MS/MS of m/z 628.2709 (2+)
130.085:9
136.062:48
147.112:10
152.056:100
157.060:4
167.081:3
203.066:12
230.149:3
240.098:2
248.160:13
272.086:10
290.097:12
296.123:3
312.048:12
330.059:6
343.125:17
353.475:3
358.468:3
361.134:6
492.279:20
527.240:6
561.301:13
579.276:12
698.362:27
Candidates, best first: {"SDSAVHS[Phospho]PFTK": 0.99}
Mods: phosphorylation on S7; Calculated mass: 1254.5282 Da; Error: -0.7 ppm; Matched intensity: 48%; Protein match: Ubiquitin-associated protein 2-like (UBAP2L, Q14157); Taxon: Homo sapiens; Precursor neutral mass: 1254.527 Da; Termini: one end was not made by the enzyme; Order taken from the database: S1-D2, V5-S7, P8-F9
Fragment annotation:
- 130.09: y1-NH3
- 147.11: y1
- 203.07: b2
- 230.15: y2-H2O
- 248.16: y2
- 272.09: b3-H2O
- 290.10: b3
- 343.13: b4-H2O
- 361.13: b4
- 492.28: y4
- 527.24: y9²⁺
- 561.30: y5-H3PO4
- 579.28: prec-H3PO4²⁺
- 698.36: y6-H3PO4

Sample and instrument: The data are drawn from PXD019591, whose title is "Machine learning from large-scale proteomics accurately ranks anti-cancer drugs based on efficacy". Sample organism: Homo sapiens. The sample: material: cancer cell line. Enzyme used for proteolysis: trypsin. Spectra were acquired on Q Exactive Plus.